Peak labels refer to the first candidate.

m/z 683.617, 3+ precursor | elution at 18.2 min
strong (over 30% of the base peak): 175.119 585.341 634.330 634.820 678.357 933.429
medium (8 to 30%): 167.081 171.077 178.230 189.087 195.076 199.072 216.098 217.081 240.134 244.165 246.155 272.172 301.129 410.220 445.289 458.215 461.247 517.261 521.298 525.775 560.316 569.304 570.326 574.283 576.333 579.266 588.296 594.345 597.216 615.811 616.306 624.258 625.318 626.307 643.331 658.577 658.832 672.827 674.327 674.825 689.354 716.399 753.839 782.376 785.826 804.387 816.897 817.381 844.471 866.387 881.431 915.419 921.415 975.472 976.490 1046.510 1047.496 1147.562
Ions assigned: 175.119 y1; 246.155 y2; 445.289 y4; 560.316 y5; 689.354 y6; 804.387 y7; 933.429 y8; 1046.510 y9; 1147.562 y10; 574.283 y10(2+); 217.081 b2; 915.419 y8-H2O; 458.215 y8-H2O(2+); 615.811 y11-H3PO4(2+); 672.827 y12-H3PO4(2+); 199.072 b2-H2O; 189.087 a2
Ranking:
1. ESSDSTNT[Phospho]TIEDEDAKAR	55%
2. ESSDS[Phospho]TNTTIEDEDAKAR	20%
3. ESS[Phospho]DSTNTTIEDEDAKAR	10%
4. ESSDST[Phospho]NTTIEDEDAKAR	10%
Localization is not certain.
Protein: Calcium/calmodulin-dependent protein kinase type II subunit beta (Camk2b, P28652)
Precursor neutral mass: 2047.829 Da

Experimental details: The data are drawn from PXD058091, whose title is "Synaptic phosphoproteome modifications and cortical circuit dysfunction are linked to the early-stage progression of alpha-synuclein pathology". The material is from Mus musculus. Recorded for this sample: strain: C57; material: sensorimotor cortex homogenate; treatment: monomeric alpha-synuclein (control); time: 3 months post-injection; extract: phosphopeptide enrichment (PolyMAC). enzyme=trypsin. Peptides were fragmented with HCD and the spectra were recorded on Orbitrap Fusion Lumos.